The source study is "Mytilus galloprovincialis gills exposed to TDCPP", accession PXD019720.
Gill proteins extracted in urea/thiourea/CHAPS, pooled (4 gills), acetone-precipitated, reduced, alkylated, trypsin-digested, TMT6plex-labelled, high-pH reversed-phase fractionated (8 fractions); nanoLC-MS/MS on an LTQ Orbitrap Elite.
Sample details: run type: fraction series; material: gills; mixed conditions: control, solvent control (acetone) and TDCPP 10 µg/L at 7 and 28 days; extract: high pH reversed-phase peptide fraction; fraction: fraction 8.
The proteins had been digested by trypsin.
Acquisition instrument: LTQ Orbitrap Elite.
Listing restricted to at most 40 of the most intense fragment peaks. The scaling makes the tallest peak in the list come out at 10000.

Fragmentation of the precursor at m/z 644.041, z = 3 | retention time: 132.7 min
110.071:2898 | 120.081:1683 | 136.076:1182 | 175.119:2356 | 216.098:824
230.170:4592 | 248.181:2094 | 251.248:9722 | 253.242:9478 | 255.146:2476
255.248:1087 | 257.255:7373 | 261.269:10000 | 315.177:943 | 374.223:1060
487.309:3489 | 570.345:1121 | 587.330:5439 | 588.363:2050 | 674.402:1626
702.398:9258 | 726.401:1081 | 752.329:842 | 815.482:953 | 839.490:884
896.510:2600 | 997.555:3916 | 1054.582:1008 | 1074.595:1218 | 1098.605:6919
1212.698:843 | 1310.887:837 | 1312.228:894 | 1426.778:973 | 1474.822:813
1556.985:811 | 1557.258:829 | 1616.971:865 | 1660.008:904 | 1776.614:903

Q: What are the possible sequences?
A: [+229.1629]-GSLTNITTGLRPFAPR (prob. 99%)

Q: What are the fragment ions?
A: 175.119 [y1], 587.330 [y5], 374.223 [b2], 487.309 [b3], 702.398 [b5], 815.482 [b6], 1074.595 [b9], 255.146 [y2-NH3], 726.401 [y6-NH3], 839.490 [y7-NH3], 896.510 [y8-NH3], 997.555 [y9-NH3], 1098.605 [y10-NH3], 1426.778 [y13-NH3], 570.345 [b4-H2O], 674.402 [a5], 216.098 [TN internal], 120.081 [F immonium], 230.170 [intact tag]